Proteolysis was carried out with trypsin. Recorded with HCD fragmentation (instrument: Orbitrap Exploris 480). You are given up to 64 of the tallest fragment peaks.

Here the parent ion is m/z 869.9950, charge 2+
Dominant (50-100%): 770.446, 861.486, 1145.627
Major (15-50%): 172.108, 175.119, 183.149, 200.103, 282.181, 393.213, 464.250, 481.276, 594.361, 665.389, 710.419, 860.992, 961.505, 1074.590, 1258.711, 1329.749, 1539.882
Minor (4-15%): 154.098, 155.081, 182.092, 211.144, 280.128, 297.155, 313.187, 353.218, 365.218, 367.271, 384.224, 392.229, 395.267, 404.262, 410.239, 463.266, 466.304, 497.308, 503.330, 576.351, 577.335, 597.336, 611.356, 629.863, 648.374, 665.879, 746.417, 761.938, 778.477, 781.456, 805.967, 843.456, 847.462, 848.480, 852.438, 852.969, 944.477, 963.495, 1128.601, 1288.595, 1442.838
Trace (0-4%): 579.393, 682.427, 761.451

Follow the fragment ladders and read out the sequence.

The precursor ion at m/z 869.9950 carries charge 2+, so its neutral mass is 1737.975 Da.

y series, read from the C-terminus, beginning at water plus a proton (19.018):
y1 175.119: +156.101 = R
y3 404.262: +229.143 = possibly K + T
y4 503.330: +99.068 = V
y6 746.417: +243.087 = possibly D + Q, or E + N, or G + W
y7 847.462: +101.045 = T
y8 961.505: +114.043 = N
y9 1074.590: +113.085 = L/I
y10 1145.627: +71.037 = A
y11 1258.711: +113.084 = L/I
y12 1329.749: +71.038 = A
y13 1442.838: +113.089 = L/I
y14 1539.882: +97.044 = P
From: last y ion; to: whole peptide (MH+); difference: 199.10 = possibly A + Q

b ions: N-terminus first, starting mass one proton (1.007):
b2 200.103: +199.096 = possibly A + Q
b3 297.155: +97.052 = P
b4 410.239: +113.084 = L/I
b5 481.276: +71.037 = A
b6 594.361: +113.085 = L/I
b8 778.477: +184.116 = possibly A + L/I

What the steps support is <199.096>PLALALNT<243.087>V<229.143>R; they leave the rest open. Each L may be isoleucine.

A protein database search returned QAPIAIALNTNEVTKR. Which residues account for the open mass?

199.096 = QA (calculated 199.096)
243.087 = NE (calculated 243.086)
229.143 = TK (calculated 229.143)
Total: 1737.974 Da calculated, 1737.975 Da from the precursor.

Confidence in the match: 99%
Peak identities: 1145.627: y10, 770.446: y14²⁺, 861.486: p-NH3²⁺, 1074.590: y9, 1258.711: y11, 860.992: p-H2O²⁺, 961.505: y8, 464.250: b5-NH3, 1329.749: y12, 282.181: int. API, 1539.882: y14, 481.276: b5, 200.103: b2, 183.149: int. PI-CO, 393.213: b4-NH3, 594.361: b6, 172.108: a2, 175.119: y1, 847.462: y7, 466.304: int. PIAIA, 395.267: int. PIAI, 182.092: b2-H2O, 577.335: b6-NH3, 297.155: b3, 211.144: int. PI, 404.262: y3, 648.374: b7-NH3, 280.128: b3-NH3, 410.239: b4, 1128.601: y10-NH3, 392.229: b4-H2O, 761.938: y14-NH3²⁺, 1442.838: y13, 746.417: y6, 805.967: y15²⁺, 463.266: b5-H2O, 353.218: int. APIA, 778.477: b8, 503.330: y4, 576.351: b6-H2O, 944.477: y8-NH3, 629.863: y11²⁺, 761.451: b8-NH3